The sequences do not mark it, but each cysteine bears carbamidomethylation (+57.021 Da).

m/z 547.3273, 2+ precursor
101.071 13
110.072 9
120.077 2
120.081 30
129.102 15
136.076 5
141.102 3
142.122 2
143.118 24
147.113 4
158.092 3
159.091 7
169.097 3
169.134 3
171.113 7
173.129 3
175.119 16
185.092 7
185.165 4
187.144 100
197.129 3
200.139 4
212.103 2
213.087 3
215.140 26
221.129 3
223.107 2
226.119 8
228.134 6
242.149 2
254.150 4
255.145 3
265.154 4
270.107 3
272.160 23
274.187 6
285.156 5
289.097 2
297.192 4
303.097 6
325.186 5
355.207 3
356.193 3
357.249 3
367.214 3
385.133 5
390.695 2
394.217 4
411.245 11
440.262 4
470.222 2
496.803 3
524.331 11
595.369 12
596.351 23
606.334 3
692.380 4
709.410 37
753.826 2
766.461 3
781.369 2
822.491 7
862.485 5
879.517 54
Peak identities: {"y1": 175.119, "y2": 274.187, "y3": 411.245, "y4": 524.331, "y5": 595.369, "y6": 709.410, "y6 2+": 355.207, "y7": 822.491, "y8": 879.517, "y8 2+": 440.262, "y9 2+": 496.803, "b2": 215.140, "b3": 272.160, "y1-NH3": 158.092, "y3-NH3": 394.217, "y6-NH3": 692.380, "y8-NH3": 862.485, "b2-H2O": 197.129, "b3-H2O": 254.150, "a2": 187.144, "int LG-CO": 143.118, "int LG": 171.113, "int IN-CO": 200.139, "int IN": 228.134, "int GIN": 285.156, "int GINA": 356.193, "imm(H)": 110.072}
Proposed peptide: TLGINALHVR 99%
Modified residues: none; Elemental formula: C48H84N16O13; Calculated monoisotopic mass: 1092.6404 Da; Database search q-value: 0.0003; Precursor neutral mass: 1092.640 Da; Order taken from the database: none

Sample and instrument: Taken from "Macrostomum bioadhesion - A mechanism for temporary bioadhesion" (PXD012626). Biological source: Macrostomum lignano. The study identifies the proteins behind temporary adhesion in the flatworm Macrostomum lignano. Adhesive footprints from intact and tail-amputated worms, deglycosylated tail tissue, and lectin PNA pull-downs with blocked-lectin controls were analysed by LC-MS/MS after digestion with different proteases. The sample: strain: DV1. The proteins underwent trypsin digestion. Peptides were fragmented with HCD and the spectra were recorded on Q Exactive.